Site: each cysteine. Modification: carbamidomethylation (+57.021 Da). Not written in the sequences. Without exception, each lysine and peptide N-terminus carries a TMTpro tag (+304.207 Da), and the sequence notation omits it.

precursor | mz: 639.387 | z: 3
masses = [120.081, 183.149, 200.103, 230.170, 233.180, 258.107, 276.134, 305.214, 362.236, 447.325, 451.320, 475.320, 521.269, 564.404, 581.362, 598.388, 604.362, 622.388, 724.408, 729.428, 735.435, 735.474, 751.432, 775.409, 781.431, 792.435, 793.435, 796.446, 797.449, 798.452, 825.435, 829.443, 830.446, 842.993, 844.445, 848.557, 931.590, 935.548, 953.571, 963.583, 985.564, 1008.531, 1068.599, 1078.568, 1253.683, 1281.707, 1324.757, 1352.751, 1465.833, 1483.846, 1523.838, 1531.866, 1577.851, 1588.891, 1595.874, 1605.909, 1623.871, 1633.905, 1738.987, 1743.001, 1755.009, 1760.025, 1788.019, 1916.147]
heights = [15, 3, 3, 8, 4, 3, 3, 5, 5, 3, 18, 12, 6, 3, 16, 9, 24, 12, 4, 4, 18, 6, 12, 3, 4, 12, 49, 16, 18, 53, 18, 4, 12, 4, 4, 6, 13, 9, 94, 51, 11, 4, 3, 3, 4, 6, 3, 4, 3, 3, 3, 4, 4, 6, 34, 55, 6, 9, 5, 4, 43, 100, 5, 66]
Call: GLFIIDPNGVIK plus a sodium ion in place of a proton (+21.982 Da), site not determined [about even, 40%]
Precursor neutral mass: 1915.139 Da
Explained peaks: 120.081 = immonium F; 305.214 = intact tag; 362.236 = b1; 447.325 = a2; 451.320 = y1; 475.320 = b2; 564.404 = y2; 622.388 = b3; 735.474 = b4; 848.557 = b5; 931.590 = y6; 985.564 = b6; 1068.599 = y7; 1253.683 = b9; 1324.757 = a10; 1352.751 = b10; 1465.833 = b11; 1916.147 = precursor

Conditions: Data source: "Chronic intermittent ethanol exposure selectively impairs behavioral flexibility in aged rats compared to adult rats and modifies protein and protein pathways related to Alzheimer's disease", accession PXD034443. Biological source: Rattus norvegicus. Sample conditions: material: hippocampus; time: young adult (8 weeks old at start); tmt mix: ethanol gavage and water gavage rats; fraction: 19. The proteins were cleaved with trypsin. MS/MS acquired on Q Exactive HF.